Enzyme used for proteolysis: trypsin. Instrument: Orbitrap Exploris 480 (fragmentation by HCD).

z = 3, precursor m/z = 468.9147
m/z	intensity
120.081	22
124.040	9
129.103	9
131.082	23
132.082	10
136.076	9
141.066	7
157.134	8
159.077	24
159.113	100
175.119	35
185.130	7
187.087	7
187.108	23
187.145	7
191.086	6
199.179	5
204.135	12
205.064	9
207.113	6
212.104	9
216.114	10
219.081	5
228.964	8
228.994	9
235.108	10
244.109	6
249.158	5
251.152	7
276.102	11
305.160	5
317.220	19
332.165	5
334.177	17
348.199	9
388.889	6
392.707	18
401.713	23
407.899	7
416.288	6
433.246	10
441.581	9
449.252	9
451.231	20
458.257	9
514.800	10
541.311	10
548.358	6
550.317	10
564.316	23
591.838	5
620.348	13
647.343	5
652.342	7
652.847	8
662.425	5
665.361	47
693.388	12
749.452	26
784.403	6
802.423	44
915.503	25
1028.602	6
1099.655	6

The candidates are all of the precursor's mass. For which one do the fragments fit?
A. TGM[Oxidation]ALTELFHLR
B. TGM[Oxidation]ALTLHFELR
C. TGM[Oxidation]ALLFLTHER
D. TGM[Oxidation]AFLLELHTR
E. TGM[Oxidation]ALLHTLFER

TGM[Oxidation]ALLHTLFER, candidate E. For the b and y ions, the match counts are 8 for A, 9 for B, 10 for C, 7 for D and 13 for E.

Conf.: 0.99
Peaks accounted for:
175.119 y1
451.231 y3
564.316 y4
665.361 y5
802.423 y6
401.713 y6^2
915.503 y7
458.257 y7^2
1028.602 y8
514.800 y8^2
550.317 y9^2
652.342 y11^2
159.077 b2
647.343 y5-H2O
784.403 y6-H2O
392.707 y6-H2O^2
449.252 y7-H2O^2
541.311 y9-H2O^2
620.348 y11-CH4SO^2
141.066 b2-H2O
131.082 a2
157.134 int. AL-CO
185.130 int. AL
191.086 int. M[Oxidation]A-CO
205.064 int. GM[Oxidation]
219.081 int. M[Oxidation]A
251.152 int. LH
276.102 int. GM[Oxidation]A
332.165 int. M[Oxidation]AL
120.081 imm. F
652.847 y11^2 iso1
Likely interfering peptide: SVSFVVLGK [z=2] - b2 187.108, y2 204.135, y3 317.220, y4 416.288, y6 662.425, y7 749.452